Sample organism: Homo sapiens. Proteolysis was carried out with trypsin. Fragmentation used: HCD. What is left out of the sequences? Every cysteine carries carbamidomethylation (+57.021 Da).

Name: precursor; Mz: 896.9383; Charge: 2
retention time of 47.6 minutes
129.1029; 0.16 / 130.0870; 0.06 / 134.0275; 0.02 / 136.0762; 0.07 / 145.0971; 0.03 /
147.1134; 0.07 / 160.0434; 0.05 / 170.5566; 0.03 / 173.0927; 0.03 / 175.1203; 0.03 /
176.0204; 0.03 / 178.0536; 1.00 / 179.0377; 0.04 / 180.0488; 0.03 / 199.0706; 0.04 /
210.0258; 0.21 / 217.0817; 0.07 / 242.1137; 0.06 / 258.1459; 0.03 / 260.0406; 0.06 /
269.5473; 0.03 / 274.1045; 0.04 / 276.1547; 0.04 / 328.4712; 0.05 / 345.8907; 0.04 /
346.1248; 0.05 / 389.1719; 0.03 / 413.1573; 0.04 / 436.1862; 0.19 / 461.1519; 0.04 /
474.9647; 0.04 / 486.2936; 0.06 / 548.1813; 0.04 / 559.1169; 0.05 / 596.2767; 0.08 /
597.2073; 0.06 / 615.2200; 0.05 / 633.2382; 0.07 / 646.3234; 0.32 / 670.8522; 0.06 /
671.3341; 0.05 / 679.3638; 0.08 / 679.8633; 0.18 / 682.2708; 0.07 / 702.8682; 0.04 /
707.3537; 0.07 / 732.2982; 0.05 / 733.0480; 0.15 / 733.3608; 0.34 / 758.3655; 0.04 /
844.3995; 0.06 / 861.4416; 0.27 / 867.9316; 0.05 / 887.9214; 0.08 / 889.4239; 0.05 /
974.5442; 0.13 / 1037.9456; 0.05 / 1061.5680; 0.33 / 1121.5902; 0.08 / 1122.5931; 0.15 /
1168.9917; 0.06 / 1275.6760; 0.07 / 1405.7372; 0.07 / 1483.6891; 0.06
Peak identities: y1 +K 147.11, y2 +E 276.15, y3 +C 436.19, y5 +PI 646.32, y6 +S 733.36, y7 +K 861.44, y8 +I 974.54, y9 +S 1061.57, y11 +DV 1275.68, y12^2 +E 702.87, b2 +AT 173.09, b4 +SE 389.17, b6 +ED 633.24, b7 +V 732.30, y1-18 129.10, y1-17 130.09, y2-18 258.15, y13-18^2 758.37, b3-18 242.11, b6-18 615.22, a2 145.10, precursor-18^2 887.92, internal SEE 346.12, internal SEED 461.15
Possible identities: {"ATSEEDVSIKSPICEK": "99%"}
Modifications: only the fixed ones
Calculated mass: 1791.8560 Da
Error: +3.3 ppm
Matched intensity: 43%
Cleavages seen: 12 of 15
Species: Homo sapiens
Residues the ladder does not order: A1-T2, S3-E4, P12-I13